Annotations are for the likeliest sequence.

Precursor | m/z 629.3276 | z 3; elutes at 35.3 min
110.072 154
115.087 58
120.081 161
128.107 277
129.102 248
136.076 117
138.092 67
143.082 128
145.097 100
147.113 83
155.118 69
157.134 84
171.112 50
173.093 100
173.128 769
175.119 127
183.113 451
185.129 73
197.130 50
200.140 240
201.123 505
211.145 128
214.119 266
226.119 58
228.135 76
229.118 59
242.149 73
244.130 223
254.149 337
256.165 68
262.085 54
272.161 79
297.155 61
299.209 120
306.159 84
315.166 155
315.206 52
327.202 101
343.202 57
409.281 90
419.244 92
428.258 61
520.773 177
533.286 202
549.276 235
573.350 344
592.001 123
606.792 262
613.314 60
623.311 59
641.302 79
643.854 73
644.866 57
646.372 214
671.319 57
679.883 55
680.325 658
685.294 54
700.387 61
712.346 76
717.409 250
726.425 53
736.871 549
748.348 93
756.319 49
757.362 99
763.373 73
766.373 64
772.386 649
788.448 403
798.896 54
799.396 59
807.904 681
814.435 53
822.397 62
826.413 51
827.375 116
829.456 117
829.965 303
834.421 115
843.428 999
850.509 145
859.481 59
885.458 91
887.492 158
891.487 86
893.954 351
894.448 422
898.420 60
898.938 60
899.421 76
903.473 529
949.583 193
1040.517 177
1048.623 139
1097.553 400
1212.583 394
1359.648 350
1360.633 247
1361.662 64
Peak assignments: y1 (175.119), y2 (306.159), y3 (419.244), y4 (533.286), y5 (646.372), y6 (717.409), y7 (788.448), y8 (903.473), y9 (1040.517), y9 2+ (520.773), y10 (1097.553), y10 2+ (549.276), y11 (1212.583), y11 2+ (606.792), y12 (1359.648), y12 2+ (680.325), y13 2+ (736.871), y14 2+ (772.386), y15 2+ (807.904), y16 2+ (843.428), y17 2+ (893.954), b2 (201.123), b3 (272.161), b4 (343.202), y6-NH3 (700.387), y8-H2O (885.458), y12-H2O 2+ (671.319), y14-H2O 2+ (763.373), y15-H2O 2+ (798.896), y15-NH3 2+ (799.396), y16-H2O 2+ (834.421), b2-H2O (183.113), b3-H2O (254.149), a2 (173.128), int. AA-CO (115.087), int. AA (143.082), int. TA-CO (145.097), int. AL-CO (157.134), int. TA (173.093), int. AL (185.129), int. IN-CO (200.140), int. AAA (214.119), int. TAA-H2O (226.119), int. IN (228.135), int. TAA (244.130), int. AAL (256.165), int. TAAA (315.166), int. AAAL (327.202), imm H (110.072), imm F (120.081), y17 2+ isotope (894.448)
Putative IDs: {"VTAAALFDGHDAAINIMR": "confident"}
PTMs: none | Theoretical neutral mass: 1884.9516 Da | Mass error: +5.0 ppm | Intensity explained: 72% | Peptide ends: one end was not made by the enzyme | Residues the ladder does not order: none

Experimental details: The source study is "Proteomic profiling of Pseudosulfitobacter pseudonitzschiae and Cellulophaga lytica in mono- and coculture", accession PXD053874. Species listed for the study: Cellulophaga lytica and Pseudosulfitobacter pseudonitzschiae. Experimental condition: material: cells from agar colonies; medium: RMAR agar (1.2% agar). Digestion was done with trypsin. Mass spectrometer: Orbitrap Exploris 480. Fragmentation method: HCD.